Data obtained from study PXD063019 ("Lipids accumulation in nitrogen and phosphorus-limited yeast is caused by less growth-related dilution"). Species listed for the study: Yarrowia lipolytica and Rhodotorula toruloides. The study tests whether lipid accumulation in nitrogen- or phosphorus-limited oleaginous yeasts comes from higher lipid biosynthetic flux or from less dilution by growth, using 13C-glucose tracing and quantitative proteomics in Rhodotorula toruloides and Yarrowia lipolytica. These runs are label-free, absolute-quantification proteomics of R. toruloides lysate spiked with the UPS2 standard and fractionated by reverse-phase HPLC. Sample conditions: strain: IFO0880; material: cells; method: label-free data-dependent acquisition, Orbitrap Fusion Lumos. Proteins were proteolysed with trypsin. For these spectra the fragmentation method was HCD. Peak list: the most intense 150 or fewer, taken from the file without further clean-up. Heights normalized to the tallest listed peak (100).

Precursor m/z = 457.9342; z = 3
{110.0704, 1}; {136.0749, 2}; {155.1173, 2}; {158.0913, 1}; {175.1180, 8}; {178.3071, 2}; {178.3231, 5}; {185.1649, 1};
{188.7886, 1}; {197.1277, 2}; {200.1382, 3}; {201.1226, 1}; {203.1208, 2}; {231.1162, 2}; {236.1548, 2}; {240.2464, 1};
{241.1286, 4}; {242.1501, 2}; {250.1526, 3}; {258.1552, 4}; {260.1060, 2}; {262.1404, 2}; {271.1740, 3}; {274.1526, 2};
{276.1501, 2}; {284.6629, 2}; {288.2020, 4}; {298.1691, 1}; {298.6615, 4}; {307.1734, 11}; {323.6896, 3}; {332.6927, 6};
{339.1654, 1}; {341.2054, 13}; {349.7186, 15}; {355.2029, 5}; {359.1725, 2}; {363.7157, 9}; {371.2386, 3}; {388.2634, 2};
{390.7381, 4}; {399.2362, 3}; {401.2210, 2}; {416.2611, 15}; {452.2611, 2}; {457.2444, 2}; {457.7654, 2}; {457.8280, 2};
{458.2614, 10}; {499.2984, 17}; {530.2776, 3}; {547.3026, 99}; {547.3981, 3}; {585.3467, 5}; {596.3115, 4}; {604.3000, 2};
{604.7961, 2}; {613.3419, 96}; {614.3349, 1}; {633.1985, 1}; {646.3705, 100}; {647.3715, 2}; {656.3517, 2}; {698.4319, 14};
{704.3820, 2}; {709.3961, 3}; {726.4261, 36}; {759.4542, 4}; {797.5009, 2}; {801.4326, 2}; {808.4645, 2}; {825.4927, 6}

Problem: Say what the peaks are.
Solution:
- y(5), 646.3705
- y(4), 547.3026
- b(5), 613.3419
- b(6), 726.4261
- b(4), 499.2984
- y(3), 416.2611
- a(6), 698.4319
- b(5)²⁺, 307.1734
- b(6)²⁺, 363.7157
- y(1), 175.1180
- b(7), 825.4927
- b(6)-NH3²⁺, 355.2029
- a(5), 585.3467
- b(2), 258.1552
- y(2), 288.2020
- b(5)-NH3, 596.3115
- b(5)-NH3²⁺, 298.6615
- y(6), 759.4542
- b(2)-NH3, 241.1286
- b(3), 371.2386
- y(3)-NH3, 399.2362
- b(6)-NH3, 709.3961
- b(4)²⁺, 250.1526
- y(4)-NH3, 530.2776
- y(2)-NH3, 271.1740
- y(5)²⁺, 323.6896
- int(MQ), 260.1060
- int(LQ), 242.1501
- b(7)-NH3, 808.4645
- y(5) M+1, 647.3715
- a(7), 797.5009
- y(4)²⁺, 274.1526
- int(VM), 231.1162
- parent-NH3³⁺, 452.2611
- int(VM-CO), 203.1208
- int(VMQ), 359.1725
- b(5)-H2O²⁺, 298.1691
- y(1)-NH3, 158.0913

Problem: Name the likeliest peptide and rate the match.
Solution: TRLQNIVMQLR
Confidence: 99%
Other candidates: none

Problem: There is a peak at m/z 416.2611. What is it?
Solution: The identity of the m/z 416.2611 peak is y(3): the last 3 residues (QLR), charge 1+.